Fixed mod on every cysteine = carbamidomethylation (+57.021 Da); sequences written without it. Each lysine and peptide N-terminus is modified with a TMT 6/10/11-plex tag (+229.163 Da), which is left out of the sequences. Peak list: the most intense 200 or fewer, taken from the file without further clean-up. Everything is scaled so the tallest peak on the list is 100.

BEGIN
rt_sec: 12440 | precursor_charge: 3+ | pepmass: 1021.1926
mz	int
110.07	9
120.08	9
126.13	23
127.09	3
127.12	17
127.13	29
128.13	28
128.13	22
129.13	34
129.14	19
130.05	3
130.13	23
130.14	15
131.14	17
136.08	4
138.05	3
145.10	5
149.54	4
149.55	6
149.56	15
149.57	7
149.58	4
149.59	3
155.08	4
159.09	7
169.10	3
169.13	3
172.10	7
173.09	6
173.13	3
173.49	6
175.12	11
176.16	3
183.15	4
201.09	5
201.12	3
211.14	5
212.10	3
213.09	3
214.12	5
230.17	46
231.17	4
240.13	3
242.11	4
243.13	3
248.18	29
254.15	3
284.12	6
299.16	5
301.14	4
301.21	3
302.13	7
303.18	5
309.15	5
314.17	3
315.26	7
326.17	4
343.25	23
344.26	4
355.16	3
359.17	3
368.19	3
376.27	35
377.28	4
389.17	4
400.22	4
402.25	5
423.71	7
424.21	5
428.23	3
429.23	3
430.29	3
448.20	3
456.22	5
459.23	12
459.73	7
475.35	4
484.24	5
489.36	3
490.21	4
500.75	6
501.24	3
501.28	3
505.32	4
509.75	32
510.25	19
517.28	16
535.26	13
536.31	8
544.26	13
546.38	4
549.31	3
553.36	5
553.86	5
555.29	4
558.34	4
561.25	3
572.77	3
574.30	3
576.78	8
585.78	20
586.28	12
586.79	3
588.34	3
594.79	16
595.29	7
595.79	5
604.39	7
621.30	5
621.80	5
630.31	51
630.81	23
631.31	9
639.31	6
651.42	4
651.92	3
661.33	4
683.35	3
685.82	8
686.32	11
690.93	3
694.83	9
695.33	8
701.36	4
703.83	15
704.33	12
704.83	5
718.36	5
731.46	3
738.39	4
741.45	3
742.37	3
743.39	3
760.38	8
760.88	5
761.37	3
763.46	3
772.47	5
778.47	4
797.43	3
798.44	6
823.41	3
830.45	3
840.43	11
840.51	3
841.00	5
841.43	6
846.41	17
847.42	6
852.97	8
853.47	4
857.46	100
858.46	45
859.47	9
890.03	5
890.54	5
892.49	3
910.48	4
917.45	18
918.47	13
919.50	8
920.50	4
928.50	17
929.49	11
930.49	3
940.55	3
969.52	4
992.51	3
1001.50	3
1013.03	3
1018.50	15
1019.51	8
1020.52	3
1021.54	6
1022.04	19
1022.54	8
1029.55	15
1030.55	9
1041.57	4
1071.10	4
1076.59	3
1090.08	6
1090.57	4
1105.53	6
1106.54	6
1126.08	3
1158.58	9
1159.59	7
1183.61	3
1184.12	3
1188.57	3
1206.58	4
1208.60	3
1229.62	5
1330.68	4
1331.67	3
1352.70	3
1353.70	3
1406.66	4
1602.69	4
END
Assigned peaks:
y1 +R	175.12
y2 +Q	303.18
y4 +FV	549.31
y7 +PPN	857.46
y7^2	429.23
y8 +A	928.50
y9 +T	1029.55
y10 +E	1158.58
y11 +A	1229.62
y12 +T	1330.68
b1 +A	301.21
b2 +T	402.25
b3 +N[Deamidated]	517.28
b4 +G	574.30
b5 +S	661.33
b6 +G	718.36
b7 +Q	846.41
b8 +A	917.45
b9 +T	1018.50
b10 +S	1105.53
b11 +T	1206.58
b13 +AE	1406.66
y6-NH3	743.39
y7-NH3	840.43
y17-H2O^2	919.50
b11-H2O	1188.57
TAE-H2O internal	284.12
TAE internal	302.13
PPN internal	309.15
AEL internal	314.17
PNF internal	359.17
STAE internal	389.17
PPNF internal	456.22
PPNFV internal	555.29
PPNFVQ internal	683.35
imm F	120.08
tag ion	230.17
tag reporter	126.13
tag reporter	127.12
tag reporter	127.13
tag reporter	128.13
tag reporter	128.13
tag reporter	129.13
tag reporter	129.14
tag reporter	130.13
tag reporter	130.14
tag reporter	131.14
tag ion M+1	231.17
y7-NH3 M+1	841.43
b7 M+1	847.42
y7 M+1	858.46
y7 M+2	859.47
b9 M+1	1019.51
y9 M+1	1030.55
b10 M+1	1106.54
y10 M+1	1159.59
y12 M+1	1331.67
Candidate peptides:
1. ATN[Deamidated]GSGQATSTAELLVTAETAPPNFVQR, fairly high, 95%
PTMs: deamidation on N3; Backbone bonds with an ion: 21 of 27; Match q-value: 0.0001; Neutral mass: 3060.556 Da; Residues the ladder does not order: A12-E13, L14-V16, P22-N24, F25-V26

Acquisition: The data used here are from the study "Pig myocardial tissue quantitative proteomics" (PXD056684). The sample material stems from Sus scrofa domesticus. The sample: strain: Large White; material: myocardial tissue. enzyme=trypsin. Which instrument and fragmentation? Orbitrap Fusion and HCD.